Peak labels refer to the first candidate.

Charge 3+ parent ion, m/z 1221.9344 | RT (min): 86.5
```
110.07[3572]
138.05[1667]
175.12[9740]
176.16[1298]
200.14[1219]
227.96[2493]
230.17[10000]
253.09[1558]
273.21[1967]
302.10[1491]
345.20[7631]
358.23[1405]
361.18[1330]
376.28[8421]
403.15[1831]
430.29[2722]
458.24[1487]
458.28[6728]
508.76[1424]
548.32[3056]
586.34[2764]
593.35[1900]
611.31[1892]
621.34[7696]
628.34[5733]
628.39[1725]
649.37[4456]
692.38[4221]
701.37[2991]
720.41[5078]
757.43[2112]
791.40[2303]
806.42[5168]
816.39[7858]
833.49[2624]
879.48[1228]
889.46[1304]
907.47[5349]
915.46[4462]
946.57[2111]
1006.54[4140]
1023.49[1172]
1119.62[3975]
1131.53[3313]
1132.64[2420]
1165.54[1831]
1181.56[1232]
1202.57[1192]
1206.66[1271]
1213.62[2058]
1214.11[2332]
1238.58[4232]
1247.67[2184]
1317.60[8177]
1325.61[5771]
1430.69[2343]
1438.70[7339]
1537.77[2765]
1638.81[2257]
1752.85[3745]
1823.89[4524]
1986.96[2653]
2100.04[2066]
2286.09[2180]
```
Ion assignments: H immonium = 110.07; intact tag = 230.17; int. DAD = 302.10; b2 = 358.23; y1 = 376.28; int. TDAD = 403.15; y3 = 548.32; b4 = 586.34; y4 = 649.37; b5 = 701.37; y5 = 720.41; b6 = 816.39; y6 = 833.49; b7 = 915.46; y7 = 946.57; b9 = 1131.53; y9 = 1132.64; b10 = 1202.57; y10 = 1247.67; b11 = 1317.60; b12 = 1430.69
Peptide candidates:
1. [+229.1629]-GALDDDVTDADIISC[+57.0215]VEFNHDGELLATGDK[+229.1629], very strong
PTMs: a TMT 6/10/11-plex tag on the N-terminus, carbamidomethylation on C15 and a TMT 6/10/11-plex tag on K30; Matched intensity: 37%; Bonds covered: 17 of 29; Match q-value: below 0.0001

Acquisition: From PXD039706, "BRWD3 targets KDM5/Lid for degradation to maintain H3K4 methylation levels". Sample from Drosophila melanogaster. The sample was digested using trypsin. Setup: Orbitrap Fusion, HCD.